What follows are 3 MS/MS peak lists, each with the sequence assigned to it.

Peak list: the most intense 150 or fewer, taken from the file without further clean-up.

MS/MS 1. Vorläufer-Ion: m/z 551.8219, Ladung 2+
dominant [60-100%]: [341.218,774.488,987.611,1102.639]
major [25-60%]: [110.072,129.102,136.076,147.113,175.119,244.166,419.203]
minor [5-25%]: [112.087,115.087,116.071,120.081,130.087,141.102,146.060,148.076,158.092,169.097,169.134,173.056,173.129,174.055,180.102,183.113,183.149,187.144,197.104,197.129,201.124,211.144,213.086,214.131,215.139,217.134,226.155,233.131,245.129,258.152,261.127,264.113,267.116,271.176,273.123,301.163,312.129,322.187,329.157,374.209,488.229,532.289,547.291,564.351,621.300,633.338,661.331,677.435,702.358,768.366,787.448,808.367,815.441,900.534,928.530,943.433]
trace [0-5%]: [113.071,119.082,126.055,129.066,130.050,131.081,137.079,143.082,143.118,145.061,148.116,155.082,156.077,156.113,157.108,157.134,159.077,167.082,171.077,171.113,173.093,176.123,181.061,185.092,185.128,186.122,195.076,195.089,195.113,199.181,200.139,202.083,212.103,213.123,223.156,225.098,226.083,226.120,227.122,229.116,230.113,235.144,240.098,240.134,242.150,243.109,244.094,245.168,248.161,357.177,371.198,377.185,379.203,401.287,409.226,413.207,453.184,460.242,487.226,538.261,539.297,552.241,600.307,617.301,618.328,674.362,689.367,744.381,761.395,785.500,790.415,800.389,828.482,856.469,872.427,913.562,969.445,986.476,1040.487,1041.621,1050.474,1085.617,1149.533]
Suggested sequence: DGRPLYILR
Conf.: 99%
PTMs: none
Elemental formula: C50H83N15O13
Mass error: -0.2 ppm
Explained intensity: 37%
Measured neutral mass: 1101.629 Da
Assignments: 112.087 imm R-NH3; 136.076 imm Y; 137.079 imm Y 13C; 145.061 a2; 157.108 y1-H2O; 158.092 y1-NH3; 173.056 b2; 175.119 y1; 176.123 y1 13C; 271.176 y2-NH3; 301.163 a3; 312.129 b3-NH3; 329.157 b3; 374.209 internal PLY; 401.287 y3; 539.297 b5; 564.351 y4; 674.362 a6; 677.435 y5; 702.358 b6; 774.488 y6; 787.448 a7; 815.441 b7; 900.534 a8; 913.562 y7-NH3; 928.530 b8; 987.611 y8; 1102.639 parent

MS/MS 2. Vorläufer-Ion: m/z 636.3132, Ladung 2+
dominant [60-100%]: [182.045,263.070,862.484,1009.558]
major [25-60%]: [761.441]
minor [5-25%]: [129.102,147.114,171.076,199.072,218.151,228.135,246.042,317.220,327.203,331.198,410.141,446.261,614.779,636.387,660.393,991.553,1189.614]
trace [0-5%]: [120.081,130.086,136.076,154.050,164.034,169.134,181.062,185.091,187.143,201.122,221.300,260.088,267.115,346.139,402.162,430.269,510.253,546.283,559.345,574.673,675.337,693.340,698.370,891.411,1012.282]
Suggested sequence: DM(ox)FTTTLEVAK
Conf.: 99%
PTMs: oxidation on M2
Elemental formula: C55H90N12O20S
Mass error: +0.3 ppm
Explained intensity: 64%
Measured neutral mass: 1270.612 Da
Assignments: 120.081 imm F; 129.102 y1-H2O; 130.086 y1-NH3; 147.114 y1; 199.072 b2-CH4SO; 201.122 y2-NH3; 218.151 y2; 263.070 b2; 317.220 y3; 346.139 b3-CH4SO; 410.141 b3; 446.261 y4; 559.345 y5; 660.393 y6; 761.441 y7; 862.484 y8; 891.411 b8-CH4SO; 991.553 y9-H2O; 1009.558 y9

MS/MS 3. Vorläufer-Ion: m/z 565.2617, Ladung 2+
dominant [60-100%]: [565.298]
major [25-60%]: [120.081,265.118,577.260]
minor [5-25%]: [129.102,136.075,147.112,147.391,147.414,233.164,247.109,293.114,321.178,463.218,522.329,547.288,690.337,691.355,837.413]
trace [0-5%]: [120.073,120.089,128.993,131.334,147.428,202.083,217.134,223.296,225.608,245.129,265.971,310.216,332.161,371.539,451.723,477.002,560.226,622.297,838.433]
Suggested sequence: EYFINSNDK
Conf.: 99%
PTMs: none
Elemental formula: C50H72N12O18
Mass error: +0.1 ppm
Explained intensity: 46%
Organism: Trichoplusia ni
Measured neutral mass: 1128.509 Da
Assignments: 120.081 imm F; 129.102 y1-H2O; 136.075 imm Y; 147.112 y1; 202.083 internal NS; 265.118 a2; 293.114 b2; 463.218 y4; 560.226 y5-NH3; 577.260 y5; 690.337 y6; 837.413 y7

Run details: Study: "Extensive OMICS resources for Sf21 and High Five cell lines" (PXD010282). The study covers Spodoptera frugiperda and Trichoplusia ni. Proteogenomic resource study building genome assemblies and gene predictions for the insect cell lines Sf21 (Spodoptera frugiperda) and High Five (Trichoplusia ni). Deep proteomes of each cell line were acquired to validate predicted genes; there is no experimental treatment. Cleaved with trypsin. Fragments with a clear isotope pattern were recalculated as singly charged ions.